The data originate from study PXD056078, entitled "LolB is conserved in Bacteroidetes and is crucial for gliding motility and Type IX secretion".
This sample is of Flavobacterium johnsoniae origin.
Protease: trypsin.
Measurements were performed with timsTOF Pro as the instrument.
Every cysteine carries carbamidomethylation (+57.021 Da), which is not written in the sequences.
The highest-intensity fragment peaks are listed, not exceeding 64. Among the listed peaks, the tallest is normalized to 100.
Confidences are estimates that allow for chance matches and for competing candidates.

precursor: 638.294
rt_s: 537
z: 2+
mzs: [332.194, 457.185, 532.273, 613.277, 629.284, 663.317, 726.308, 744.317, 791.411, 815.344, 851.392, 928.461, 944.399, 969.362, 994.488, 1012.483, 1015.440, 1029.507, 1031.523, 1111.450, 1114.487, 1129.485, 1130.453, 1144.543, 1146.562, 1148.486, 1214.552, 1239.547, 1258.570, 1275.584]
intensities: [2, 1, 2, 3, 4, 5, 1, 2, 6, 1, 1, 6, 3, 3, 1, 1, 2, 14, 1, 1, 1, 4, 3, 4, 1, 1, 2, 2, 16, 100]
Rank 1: MDTHKMAEANK 0.99
Modifications: none; Chemical formula: C51H86N16O18S2; Calculated monoisotopic mass: 1274.5747 Da; Matched intensity: 82%; Bond coverage: 10 of 10; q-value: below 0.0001; Protein: Small ribosomal subunit protein uS7 (rpsG, A5FMY4); Precursor neutral mass: 1274.573 Da
Ions assigned: y3 332.194; y5 532.273; y6 663.317; y7 791.411; y8 928.461; y9 1029.507; y10 1144.543; b5 613.277; b6 744.317; b7 815.344; b8 944.399; b9 1015.440; b10 1129.485; y9-17 1012.483; b6-18 726.308; b10-18 1111.450; precursor-18^2+ 629.284; precursor 1275.584